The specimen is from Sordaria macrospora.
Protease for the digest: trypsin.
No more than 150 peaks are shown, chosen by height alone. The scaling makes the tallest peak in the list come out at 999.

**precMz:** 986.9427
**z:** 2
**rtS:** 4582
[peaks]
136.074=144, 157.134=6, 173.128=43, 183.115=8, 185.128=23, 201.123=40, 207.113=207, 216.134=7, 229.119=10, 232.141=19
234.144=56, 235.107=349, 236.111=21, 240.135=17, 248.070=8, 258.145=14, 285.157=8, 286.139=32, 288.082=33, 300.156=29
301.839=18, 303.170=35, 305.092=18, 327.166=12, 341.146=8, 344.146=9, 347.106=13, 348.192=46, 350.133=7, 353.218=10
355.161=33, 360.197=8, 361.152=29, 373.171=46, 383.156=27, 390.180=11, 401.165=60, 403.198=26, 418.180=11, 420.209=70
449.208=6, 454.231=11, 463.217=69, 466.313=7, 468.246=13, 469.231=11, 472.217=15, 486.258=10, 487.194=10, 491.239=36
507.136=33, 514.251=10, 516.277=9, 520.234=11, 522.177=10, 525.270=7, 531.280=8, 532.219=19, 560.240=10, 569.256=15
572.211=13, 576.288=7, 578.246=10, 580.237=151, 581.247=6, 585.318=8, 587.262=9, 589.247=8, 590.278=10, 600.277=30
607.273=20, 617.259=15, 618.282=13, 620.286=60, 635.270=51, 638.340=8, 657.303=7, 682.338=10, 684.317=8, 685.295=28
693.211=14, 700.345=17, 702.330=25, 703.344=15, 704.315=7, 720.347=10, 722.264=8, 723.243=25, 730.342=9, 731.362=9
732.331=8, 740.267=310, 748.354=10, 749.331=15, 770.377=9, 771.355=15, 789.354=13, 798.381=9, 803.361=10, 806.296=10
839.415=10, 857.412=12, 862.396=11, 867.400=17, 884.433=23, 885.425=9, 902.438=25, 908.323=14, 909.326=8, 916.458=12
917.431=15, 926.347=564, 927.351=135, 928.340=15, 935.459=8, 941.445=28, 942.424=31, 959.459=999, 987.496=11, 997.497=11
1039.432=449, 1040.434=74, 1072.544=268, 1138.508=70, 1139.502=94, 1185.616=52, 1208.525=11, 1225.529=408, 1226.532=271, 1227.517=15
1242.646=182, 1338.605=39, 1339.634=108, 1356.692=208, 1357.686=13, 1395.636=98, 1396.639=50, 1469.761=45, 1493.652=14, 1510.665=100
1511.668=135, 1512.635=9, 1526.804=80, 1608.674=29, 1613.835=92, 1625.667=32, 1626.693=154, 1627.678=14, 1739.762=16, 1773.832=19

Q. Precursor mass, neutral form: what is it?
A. The expression (m/z − 1.00728) × 2 evaluates to 1971.871 Da.

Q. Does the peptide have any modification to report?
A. Yes, the following: deamidation on N5, carbamidomethylation on C12 and carbamidomethylation on C13.

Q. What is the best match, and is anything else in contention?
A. YALDN(deam)GISVIWC(cam)C(cam)GESK
How sure: 0.99

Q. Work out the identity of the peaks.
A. 234.144 y2, 420.209 y4, 580.237 y5, 740.267 y6, 926.347 y7, 1039.432 y8, 1138.508 y9, 1225.529 y10, 1338.605 y11, 1395.636 y12, 1510.665 y13, 1625.667 y14, 235.107 b2, 348.192 b3, 463.217 b4, 578.246 b5, 635.270 b6, 748.354 b7, 1739.762 b15, 216.134 y2-H2O, 722.264 y6-H2O, 723.243 y6-NH3, 908.323 y7-H2O, 1493.652 y13-NH3, 1608.674 y14-NH3, 560.240 b5-H2O, 617.259 b6-H2O, 730.342 b7-H2O, 917.431 b9-NH3, 207.113 a2, 607.273 a6, 157.134 int AL-CO, 173.128 int IS-CO, 185.128 int AL, 201.123 int IS, 229.119 int LD, 240.135 int GIS-H2O, 258.145 int GIS, 286.139 int N(deam)GI, 288.082 int DN(deam)G, 300.156 int ALD, 344.146 int LDN(deam), 373.171 int N(deam)GIS, 401.165 int LDN(deam)G, 507.136 int C(cam)C(cam)GE, 136.074 imm(Y), 236.111 b2 isotope, 909.326 y7-H2O isotope, 927.351 y7 isotope, 1040.434 y8 isotope, 1139.502 y9 isotope, 1226.532 y10 isotope, 1396.639 y12 isotope, 1511.668 y13 isotope

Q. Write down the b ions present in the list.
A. b2, b3, b4, b5, b6, b7 and b15.